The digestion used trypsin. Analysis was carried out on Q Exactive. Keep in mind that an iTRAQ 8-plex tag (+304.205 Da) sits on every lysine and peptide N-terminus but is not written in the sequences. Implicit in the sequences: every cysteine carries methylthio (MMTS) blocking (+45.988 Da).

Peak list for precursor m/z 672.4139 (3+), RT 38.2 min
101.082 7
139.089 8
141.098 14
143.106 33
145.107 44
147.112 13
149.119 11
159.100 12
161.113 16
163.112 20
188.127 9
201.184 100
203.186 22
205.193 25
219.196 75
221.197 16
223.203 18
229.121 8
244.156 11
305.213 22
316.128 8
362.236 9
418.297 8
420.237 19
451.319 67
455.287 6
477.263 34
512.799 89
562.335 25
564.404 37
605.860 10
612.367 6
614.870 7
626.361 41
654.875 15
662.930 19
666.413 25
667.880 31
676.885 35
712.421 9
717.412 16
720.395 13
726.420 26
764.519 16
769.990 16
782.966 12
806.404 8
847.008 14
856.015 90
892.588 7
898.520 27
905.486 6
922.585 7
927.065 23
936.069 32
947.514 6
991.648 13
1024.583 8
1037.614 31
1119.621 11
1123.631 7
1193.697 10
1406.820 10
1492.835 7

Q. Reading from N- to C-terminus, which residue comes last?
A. That is lysine (K).

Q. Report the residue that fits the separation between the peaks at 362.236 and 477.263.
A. Gap of 115.027 observed, consistent with residue mass 115.027 for aspartate (D).

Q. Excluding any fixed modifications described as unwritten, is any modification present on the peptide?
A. No modifications to list.

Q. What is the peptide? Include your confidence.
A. GDKDVQTVIK
Confidence: almost certain, 99%

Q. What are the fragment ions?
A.
* 451.32 = y1
* 564.40 = y2
* 764.52 = y4
* 892.59 = y5
* 991.65 = y6
* 769.99 = y8²⁺
* 362.24 = b1
* 477.26 = b2
* 455.29 = b3²⁺
* 1024.58 = b4
* 512.80 = b4²⁺
* 562.34 = b5²⁺
* 626.36 = b6²⁺
* 676.89 = b7²⁺
* 726.42 = b8²⁺
* 782.97 = b9²⁺
* 667.88 = b7-H2O²⁺
* 717.41 = b8-H2O²⁺
* 666.41 = precursor-H2O³⁺
* 305.21 = cleaved tag

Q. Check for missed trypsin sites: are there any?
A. The count is 1, after K3.

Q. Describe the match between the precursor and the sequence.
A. Referenced to the computed m/z of 672.4136, the error is +0.4 ppm.